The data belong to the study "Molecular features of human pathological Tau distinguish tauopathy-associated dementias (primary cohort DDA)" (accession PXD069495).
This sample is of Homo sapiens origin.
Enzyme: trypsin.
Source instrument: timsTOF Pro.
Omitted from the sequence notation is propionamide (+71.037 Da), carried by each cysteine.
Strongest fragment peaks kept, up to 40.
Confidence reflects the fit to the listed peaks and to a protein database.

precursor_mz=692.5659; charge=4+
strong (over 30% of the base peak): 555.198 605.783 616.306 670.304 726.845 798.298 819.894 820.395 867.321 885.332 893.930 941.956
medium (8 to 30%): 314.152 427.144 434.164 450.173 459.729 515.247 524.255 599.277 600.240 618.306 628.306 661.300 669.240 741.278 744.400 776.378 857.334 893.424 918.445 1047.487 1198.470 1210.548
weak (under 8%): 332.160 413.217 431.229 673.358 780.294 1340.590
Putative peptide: DHCQWGSPFSVIEYECKPNETR
Conf.: very high, 99%
Lower-ranked matches: nothing close
Mods: only the fixed ones
Elemental formula: C120H175N33O39S2
Error: +6.4 ppm
Source protein: CB1 cannabinoid receptor-interacting protein 1 (CNRIP1, Q96F85)
Location: 132-153
Neutral mass: 2766.234 Da
Peak assignments: y5 (616.306); y6 (744.400); y7 (918.445); y7++ (459.729); y8 (1047.487); y8++ (524.255); y9 (1210.548); y9++ (605.783); y10++ (670.304); y11++ (726.845); y12++ (776.378); y13++ (819.894); y14++ (893.424); y15++ (941.956); y15+++ (628.306); b3 (427.144); b4 (555.198); b5 (741.278); b6 (798.298); b7 (885.332); y5-NH3 (599.277); y8-H2O++ (515.247); y10-H2O++ (661.300); b6-H2O (780.294); b7-H2O (867.321); b7-H2O++ (434.164); b10-H2O (1198.470); b10-NH3++ (600.240); a7 (857.334); internal SPF-H2O (314.152); internal SPF (332.160); internal PFSV (431.229); internal PFSVIE (673.358); y13++ isotope (820.395)